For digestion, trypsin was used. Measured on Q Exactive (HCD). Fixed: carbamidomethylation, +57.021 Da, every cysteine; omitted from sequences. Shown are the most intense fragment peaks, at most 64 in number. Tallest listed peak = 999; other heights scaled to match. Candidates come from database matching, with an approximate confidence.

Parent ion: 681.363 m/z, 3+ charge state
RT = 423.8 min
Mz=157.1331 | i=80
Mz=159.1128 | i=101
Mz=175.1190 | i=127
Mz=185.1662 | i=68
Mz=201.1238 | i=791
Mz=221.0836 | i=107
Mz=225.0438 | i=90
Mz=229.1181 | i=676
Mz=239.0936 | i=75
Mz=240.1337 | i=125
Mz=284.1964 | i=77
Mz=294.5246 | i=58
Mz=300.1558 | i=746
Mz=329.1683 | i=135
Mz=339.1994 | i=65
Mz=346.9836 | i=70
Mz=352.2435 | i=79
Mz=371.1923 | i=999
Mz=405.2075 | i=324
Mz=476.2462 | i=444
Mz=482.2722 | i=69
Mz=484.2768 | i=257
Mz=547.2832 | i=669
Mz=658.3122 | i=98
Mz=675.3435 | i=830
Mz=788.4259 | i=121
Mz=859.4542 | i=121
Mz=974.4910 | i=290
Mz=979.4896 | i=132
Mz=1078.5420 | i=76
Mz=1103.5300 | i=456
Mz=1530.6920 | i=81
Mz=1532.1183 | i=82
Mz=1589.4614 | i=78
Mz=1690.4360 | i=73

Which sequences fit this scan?
#1 DLAAIVGLSVEDAIQAATER 0.99

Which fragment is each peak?
175.12 y1 | 405.21 y3 | 476.25 y4 | 547.28 y5 | 675.34 y6 | 788.43 y7 | 974.49 y9 | 1103.53 y10 | 229.12 b2 | 300.16 b3 | 371.19 b4 | 484.28 b5 | 658.31 y6-NH3 | 329.17 y6-H2O 2+ | 201.12 a2 | 284.20 int(AIV)

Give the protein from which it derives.
CSN8/PSMD8/EIF3K domain-containing protein (TRIADDRAFT_63749, B3RRY7, Trichoplax adhaerens), residues 84 to 103.

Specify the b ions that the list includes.
b2, b3, b4 and b5.